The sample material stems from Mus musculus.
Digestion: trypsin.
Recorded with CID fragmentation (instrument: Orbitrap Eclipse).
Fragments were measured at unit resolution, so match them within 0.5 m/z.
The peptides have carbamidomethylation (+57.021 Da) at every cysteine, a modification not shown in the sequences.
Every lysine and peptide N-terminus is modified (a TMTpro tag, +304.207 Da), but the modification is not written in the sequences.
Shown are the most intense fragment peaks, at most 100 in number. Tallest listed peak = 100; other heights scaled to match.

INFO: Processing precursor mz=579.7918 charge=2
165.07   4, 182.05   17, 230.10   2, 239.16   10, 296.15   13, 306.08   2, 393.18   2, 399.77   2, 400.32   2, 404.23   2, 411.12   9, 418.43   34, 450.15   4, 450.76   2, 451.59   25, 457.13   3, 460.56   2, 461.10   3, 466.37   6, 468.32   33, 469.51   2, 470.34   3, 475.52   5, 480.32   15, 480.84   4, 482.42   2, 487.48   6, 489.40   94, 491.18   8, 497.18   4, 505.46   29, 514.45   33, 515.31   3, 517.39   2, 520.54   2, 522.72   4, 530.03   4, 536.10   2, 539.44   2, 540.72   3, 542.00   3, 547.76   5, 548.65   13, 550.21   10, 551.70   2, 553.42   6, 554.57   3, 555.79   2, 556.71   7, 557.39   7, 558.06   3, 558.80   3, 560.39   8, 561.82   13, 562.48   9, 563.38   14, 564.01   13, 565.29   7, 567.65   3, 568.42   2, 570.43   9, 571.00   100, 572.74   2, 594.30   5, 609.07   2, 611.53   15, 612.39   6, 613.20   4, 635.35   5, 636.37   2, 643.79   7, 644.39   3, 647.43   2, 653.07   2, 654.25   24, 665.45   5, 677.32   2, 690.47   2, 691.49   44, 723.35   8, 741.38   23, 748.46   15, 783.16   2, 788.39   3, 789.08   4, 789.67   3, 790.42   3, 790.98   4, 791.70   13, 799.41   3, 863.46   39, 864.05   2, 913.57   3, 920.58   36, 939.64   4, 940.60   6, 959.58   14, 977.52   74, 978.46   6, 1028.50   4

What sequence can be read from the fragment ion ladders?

Since the precursor at m/z 579.7918 has charge 2+, its neutral mass is 1157.569 Da.

Stepping through the y ions from the C-terminus, beginning from water plus a proton (19.018):
y1 182.05: +163.03 = Y
y2 239.16: +57.11 = G
y3 296.15: +56.99 = G
y4 411.12: +114.97 = D
y5 468.32: +57.20 = G
y6 654.25: +185.93 = W
y7 741.38: +87.13 = S
Last y -> MH+ (whole peptide): 417.20 = L/I with the terminal +304.21

b ions, from the N-terminus, starting at a proton (1.007):
b1 418.43: +417.42 = L/I with the terminal +304.21
b2 505.46: +87.03 = S
b3 691.49: +186.03 = W
b4 748.46: +56.97 = G
b5 863.46: +115.00 = D
b6 920.58: +57.12 = G
b7 977.52: +56.94 = G
The whole peptide (MH+ - H2O) lies 163.05 above the last b ion, matching Y

Sequence matched: LSWGDGGY (theoretical mass 1157.568 Da). These steps cannot tell L from I.

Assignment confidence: confident
Annotation: 182.05 [y1+]; 239.16 [y2+]; 296.15 [y3+]; 393.18 [y4-H2O+]; 411.12 [y4+]; 418.43 [b1+]; 450.15 [y5-H2O+]; 468.32 [y5+]; 469.51 [y5+ isotope]; 505.46 [b2+]; 571.00 [precursor-H2O++]; 654.25 [y6+]; 691.49 [b3+]; 723.35 [y7-H2O+]; 741.38 [y7+]; 748.46 [b4+]; 863.46 [b5+]; 920.58 [b6+]; 959.58 [b7-H2O+]; 977.52 [b7+]; 978.46 [b7+ isotope]